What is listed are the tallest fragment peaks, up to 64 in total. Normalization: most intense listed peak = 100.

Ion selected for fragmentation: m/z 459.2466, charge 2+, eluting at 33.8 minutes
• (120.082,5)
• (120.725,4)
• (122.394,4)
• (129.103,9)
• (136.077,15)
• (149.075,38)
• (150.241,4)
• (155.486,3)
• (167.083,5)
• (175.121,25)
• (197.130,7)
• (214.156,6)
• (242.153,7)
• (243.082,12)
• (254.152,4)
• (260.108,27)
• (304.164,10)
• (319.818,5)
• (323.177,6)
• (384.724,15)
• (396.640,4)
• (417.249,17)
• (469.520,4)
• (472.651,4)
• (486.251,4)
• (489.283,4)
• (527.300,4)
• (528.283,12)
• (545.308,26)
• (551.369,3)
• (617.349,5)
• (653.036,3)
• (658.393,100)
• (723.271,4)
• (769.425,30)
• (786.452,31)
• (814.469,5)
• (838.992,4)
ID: QMLQEIR
Confidence in the match: 70%
Alternatives: MAGLQELR 5%
Another sequence also explains some of the peaks.
Precursor neutral mass: 916.479 Da
Annotated peaks (best match): y1 175.121 | int(LQ-CO) 214.156 | int(LQ) 242.153 | b2-NH3 243.082 | b2 260.108 | y3 417.249 | y4-H2O 527.300 | y4-NH3 528.283 | y4 545.308 | y5 658.393

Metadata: The digest was prepared with trypsin. Fragmentation was carried out by HCD, with Orbitrap Exploris 480 as the instrument.